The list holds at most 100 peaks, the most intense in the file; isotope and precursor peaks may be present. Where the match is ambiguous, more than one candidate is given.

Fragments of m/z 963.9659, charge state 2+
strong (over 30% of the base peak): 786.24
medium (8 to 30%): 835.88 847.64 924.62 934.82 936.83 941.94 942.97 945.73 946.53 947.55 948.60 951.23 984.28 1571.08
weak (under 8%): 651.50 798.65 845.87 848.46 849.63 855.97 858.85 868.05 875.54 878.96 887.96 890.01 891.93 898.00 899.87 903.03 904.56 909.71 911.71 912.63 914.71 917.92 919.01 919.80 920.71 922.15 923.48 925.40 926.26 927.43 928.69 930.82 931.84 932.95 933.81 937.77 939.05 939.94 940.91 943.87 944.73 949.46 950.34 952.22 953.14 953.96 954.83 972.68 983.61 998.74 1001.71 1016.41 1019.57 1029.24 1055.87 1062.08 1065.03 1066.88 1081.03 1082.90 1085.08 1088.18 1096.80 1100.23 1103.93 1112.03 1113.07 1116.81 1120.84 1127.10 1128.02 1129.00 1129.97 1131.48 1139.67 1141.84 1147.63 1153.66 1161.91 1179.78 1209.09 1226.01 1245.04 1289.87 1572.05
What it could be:
1. EQVPPSQYSLFDFGGQK, probability 95%
Modifications: none
Elemental formula: C88H127N21O28
Theoretical neutral mass: 1925.9159 Da
Precursor mass error: +0.7 ppm
Share of listed intensity explained: 18%
Bond coverage: 3 of 16
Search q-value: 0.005
Precursor neutral mass: 1925.917 Da
Order not shown by the fragments: E1-Q2, P4-S9, L10-K17
Matched peaks: 786.24 is y14++; 835.88 is y15++; 1016.41 is b9

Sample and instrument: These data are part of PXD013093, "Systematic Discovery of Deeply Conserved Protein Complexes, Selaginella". The material is from Selaginella moellendorffii. Proteins were subjected to digestion with trypsin. The instrument was Orbitrap Fusion Lumos. Fragments were measured at unit resolution, so match them within 0.5 m/z.